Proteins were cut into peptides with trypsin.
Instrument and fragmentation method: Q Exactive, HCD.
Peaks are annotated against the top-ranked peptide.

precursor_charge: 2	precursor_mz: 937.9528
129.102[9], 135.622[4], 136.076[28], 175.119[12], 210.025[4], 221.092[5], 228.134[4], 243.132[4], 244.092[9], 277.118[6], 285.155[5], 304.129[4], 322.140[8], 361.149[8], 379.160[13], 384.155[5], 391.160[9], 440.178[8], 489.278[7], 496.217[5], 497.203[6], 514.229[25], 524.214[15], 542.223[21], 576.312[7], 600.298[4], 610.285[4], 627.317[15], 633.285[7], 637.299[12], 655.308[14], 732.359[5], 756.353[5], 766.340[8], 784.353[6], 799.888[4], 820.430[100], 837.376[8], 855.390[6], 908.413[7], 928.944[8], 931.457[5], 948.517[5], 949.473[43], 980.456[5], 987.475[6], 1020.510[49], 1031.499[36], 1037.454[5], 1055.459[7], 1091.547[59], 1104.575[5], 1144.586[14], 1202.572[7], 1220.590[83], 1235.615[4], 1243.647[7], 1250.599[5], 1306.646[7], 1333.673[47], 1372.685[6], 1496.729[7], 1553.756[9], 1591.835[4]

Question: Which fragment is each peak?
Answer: {"175.119": "y1", "489.278": "y5", "576.312": "y6", "820.430": "y8", "949.473": "y9", "1020.510": "y10", "1091.547": "y11", "1220.590": "y12", "1333.673": "y13", "1496.729": "y14", "1553.756": "y15", "322.140": "b3", "379.160": "b4", "542.223": "b5", "655.308": "b6", "784.353": "b7", "855.390": "b8", "1055.459": "b10", "931.457": "y9-H2O", "1202.572": "y12-H2O", "304.129": "b3-H2O", "361.149": "b4-H2O", "524.214": "b5-H2O", "637.299": "b6-H2O", "766.340": "b7-H2O", "837.376": "b8-H2O", "908.413": "b9-H2O", "1037.454": "b10-H2O", "514.229": "a5", "627.317": "a6", "756.353": "a7", "928.944": "precursor-H2O^2", "221.092": "GY internal", "243.132": "IE internal", "384.155": "YGY internal", "136.076": "Imm-Y"}

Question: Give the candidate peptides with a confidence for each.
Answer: TGYGYIEAAEPFSGGSLR
Confidence in the match: very strong
Not ruled out: none found

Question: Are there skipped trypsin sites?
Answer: No missed sites.

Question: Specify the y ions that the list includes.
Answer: y1, y5, y6, y8, y9, y10, y11, y12, y13, y14 and y15.